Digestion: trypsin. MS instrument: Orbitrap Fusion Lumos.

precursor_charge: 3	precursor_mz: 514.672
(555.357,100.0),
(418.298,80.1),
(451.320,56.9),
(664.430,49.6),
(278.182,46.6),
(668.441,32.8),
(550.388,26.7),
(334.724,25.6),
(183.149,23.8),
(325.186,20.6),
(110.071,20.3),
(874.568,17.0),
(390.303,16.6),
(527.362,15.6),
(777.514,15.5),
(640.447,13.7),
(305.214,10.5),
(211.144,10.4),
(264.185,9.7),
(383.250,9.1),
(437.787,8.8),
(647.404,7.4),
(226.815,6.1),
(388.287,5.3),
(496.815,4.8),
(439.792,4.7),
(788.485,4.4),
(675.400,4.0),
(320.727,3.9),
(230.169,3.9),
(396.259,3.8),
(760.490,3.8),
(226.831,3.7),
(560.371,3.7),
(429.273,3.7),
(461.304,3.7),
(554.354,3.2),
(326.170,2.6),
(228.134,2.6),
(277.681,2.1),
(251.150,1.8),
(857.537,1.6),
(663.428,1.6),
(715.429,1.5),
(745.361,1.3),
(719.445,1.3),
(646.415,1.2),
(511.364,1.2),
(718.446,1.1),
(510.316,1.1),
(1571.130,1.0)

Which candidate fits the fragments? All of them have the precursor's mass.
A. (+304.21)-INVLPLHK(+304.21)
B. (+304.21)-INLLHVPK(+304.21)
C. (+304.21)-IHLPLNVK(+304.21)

(C)

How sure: secure, 99%
Annotation:
* 110.071 = imm H
* 183.149 = int. LP-CO
* 211.144 = int. LP
* 228.134 = int. LN
* 251.150 = int. HL
* 278.182 = b2++
* 305.214 = whole tag
* 325.186 = int. PLN
* 334.724 = b3++
* 383.250 = b4++
* 390.303 = a1
* 418.298 = b1
* 429.273 = y5-NH3++
* 437.787 = y5++
* 439.792 = b5++
* 451.320 = y1
* 496.815 = b6++
* 527.362 = a2
* 550.388 = y2
* 555.357 = b2
* 640.447 = a3
* 646.415 = y3-H2O
* 647.404 = y3-NH3
* 664.430 = y3
* 668.441 = b3
* 760.490 = y4-NH3
* 777.514 = y4
* 857.537 = y5-NH3
* 874.568 = y5